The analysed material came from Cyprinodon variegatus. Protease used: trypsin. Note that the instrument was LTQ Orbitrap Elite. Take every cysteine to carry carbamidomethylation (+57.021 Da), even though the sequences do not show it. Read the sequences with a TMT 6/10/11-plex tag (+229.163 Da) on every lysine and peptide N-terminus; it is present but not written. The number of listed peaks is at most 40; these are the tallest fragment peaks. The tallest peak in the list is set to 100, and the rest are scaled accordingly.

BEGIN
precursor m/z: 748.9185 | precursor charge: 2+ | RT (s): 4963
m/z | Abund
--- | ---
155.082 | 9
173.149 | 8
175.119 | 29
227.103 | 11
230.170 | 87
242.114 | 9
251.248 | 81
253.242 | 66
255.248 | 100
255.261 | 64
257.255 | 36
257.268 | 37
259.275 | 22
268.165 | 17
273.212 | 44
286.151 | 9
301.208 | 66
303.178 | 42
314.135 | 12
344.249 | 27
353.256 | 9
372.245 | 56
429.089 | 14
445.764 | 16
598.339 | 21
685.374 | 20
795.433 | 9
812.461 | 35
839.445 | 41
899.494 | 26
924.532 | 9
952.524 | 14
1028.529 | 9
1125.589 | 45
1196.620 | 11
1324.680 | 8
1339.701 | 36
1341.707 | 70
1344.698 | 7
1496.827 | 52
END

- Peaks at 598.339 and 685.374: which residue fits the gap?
  Peak-to-peak difference 87.035; matches serine (S), residue mass 87.032.

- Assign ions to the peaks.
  [(175.119, "y1"), (303.178, "y2"), (812.461, "y7"), (899.494, "y8"), (1028.529, "y9"), (1125.589, "y10"), (1196.620, "y11"), (301.208, "b1"), (372.245, "b2"), (598.339, "b4"), (685.374, "b5"), (839.445, "b7"), (952.524, "b8"), (286.151, "y2-17"), (795.433, "y7-17"), (273.212, "a1"), (344.249, "a2"), (924.532, "a8"), (1496.827, "p"), (242.114, "int(SPG)"), (268.165, "int(PGL)"), (314.135, "int(PES)"), (230.170, "tag ion")]

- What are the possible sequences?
  AAPESPGLIEQR
Est. probability: 0.99

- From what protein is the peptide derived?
  MICOS complex subunit (A0A3Q2D337), residues 49 to 60.

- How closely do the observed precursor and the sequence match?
  Theoretical m/z = 748.9171, thus error = +1.8 ppm.

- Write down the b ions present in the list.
  b1, b2, b4, b5, b7 and b8.

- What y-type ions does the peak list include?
  y1, y2, y7, y8, y9, y10 and y11.